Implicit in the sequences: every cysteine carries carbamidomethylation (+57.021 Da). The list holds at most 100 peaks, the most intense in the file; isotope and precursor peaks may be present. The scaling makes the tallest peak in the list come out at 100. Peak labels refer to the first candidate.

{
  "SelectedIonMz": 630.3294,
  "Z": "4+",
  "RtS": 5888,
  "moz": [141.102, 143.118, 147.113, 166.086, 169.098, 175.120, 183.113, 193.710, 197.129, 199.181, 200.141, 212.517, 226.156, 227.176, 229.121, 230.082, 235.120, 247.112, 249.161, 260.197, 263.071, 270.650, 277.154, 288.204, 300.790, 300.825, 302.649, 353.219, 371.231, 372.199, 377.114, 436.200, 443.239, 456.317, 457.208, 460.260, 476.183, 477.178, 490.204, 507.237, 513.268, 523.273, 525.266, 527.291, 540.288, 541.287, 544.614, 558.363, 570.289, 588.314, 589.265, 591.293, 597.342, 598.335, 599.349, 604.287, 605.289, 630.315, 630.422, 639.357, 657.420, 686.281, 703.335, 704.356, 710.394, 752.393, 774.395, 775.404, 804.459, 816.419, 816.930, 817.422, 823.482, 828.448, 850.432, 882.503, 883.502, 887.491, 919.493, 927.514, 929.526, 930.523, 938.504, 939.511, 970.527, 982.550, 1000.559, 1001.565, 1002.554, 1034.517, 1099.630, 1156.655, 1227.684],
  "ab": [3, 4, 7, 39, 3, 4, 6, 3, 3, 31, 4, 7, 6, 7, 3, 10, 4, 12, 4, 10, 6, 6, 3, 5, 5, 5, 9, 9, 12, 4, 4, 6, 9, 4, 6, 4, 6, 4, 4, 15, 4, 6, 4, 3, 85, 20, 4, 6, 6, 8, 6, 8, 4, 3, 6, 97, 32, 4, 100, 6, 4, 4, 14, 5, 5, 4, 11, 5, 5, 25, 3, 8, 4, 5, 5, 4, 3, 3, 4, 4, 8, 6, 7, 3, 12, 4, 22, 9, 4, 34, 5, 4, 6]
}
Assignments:
ion	m/z
y1	175.12
b2-CH4SO	183.11
b2	247.11
y5-CH4SO++	270.65
y5++	302.65
y3-CH4SO	372.20
internal M(+15.99)DN	377.11
y3	436.20
y4-CH4SO	443.24
internal DNLN	457.21
b4	476.18
y4	507.24
b5-CH4SO	525.27
y5-CH4SO	540.29
y5-CH4SO iso1	541.29
b14+++	544.61
b5	589.27
internal PHQID	591.29
y5	604.29
y5 iso1	605.29
y6-CH4SO	639.36
b6-NH3	686.28
y7-CH4SO	710.39
b7-CH4SO	752.39
y7	774.40
y7 iso1	775.40
b14++	816.42
y8-CH4SO	823.48
y9-CH4SO	938.50
y9-CH4SO iso1	939.51
Call: VM(+15.99)DNLNLPKPHQIDIAVPANM(+15.99)R (high)
Molecular formula: C108H180N32O33S2
Calculated monoisotopic mass: 2517.2832 Da
Matched intensity: 43%
Protein match: Persulfide dioxygenase ETHE1, mitochondrial (Ethe1, A6J903)
Organism: Rattus norvegicus
Residues the ladder does not order: V1-M2, D3-N4, N6-D14, A16-V17, N20-M21

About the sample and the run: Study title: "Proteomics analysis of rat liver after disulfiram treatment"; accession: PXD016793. Sample from Rattus norvegicus. Recorded for this sample: strain: Sprague-Dawley; material: liver; treatment: none (standard diet alone); dose: 0 mg/kg body weight; medium: standard diet; time: 12 weeks. The digest was prepared with trypsin. For these measurements the instrument was Q Exactive and fragmentation was done by HCD.